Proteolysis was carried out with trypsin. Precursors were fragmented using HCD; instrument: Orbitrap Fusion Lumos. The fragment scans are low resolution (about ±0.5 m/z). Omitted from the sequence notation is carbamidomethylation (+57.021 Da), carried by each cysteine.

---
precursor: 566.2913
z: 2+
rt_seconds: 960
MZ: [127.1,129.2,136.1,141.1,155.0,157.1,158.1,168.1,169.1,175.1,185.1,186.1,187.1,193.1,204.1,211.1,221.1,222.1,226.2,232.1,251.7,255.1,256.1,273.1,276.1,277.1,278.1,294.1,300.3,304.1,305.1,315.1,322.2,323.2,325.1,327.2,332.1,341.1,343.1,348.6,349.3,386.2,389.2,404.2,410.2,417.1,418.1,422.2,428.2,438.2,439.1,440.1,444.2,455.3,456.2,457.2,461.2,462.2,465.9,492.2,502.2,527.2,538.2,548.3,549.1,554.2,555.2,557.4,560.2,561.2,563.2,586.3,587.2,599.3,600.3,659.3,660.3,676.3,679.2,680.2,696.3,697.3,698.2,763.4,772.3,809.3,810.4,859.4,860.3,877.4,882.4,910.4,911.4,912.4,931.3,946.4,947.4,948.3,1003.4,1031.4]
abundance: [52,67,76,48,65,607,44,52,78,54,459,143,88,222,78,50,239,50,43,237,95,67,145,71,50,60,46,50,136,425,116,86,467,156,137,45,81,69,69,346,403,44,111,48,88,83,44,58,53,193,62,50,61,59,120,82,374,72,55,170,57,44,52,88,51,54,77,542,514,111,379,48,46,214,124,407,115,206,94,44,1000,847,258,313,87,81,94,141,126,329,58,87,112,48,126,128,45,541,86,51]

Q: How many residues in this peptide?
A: 12 residues long.

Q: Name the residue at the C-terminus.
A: Arginine (R).

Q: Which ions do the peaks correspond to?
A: 157.1 y1-H2O | 557.4 precursor-H2O^2 | 560.2 y6 | 659.3 y7 | 461.2 y5 | 232.1 y2 | 256.1 b3-NH3 | 859.4 y9 | 946.4 y10 | 456.2 b5-NH3 | 660.3 y7 iso1 | 561.2 y6 iso1 | 772.3 y8 | 1003.4 y11 | 332.1 a4 | 169.1 b2-NH3 | 555.2 b6-NH3 | 462.2 y5 iso1 | 273.1 b3 | 343.1 b4-NH3 | 255.1 b3-H2O | 444.2 y5-NH3 | 455.3 b5-H2O | 882.4 b10-H2O | 175.1 y1 | 554.2 b6-H2O | 168.1 b2-H2O | 404.2 y4 | 947.4 y10 iso1 | 386.2 y4-H2O

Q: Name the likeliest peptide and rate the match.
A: QGSSLVVGGDGR - 0.99

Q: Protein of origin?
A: Isoform 2 of Phosphoglucomutase-1 (PGM1, P36871-2), residues 71 to 82.

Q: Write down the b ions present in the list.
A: b3.

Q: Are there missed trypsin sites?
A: No site was missed.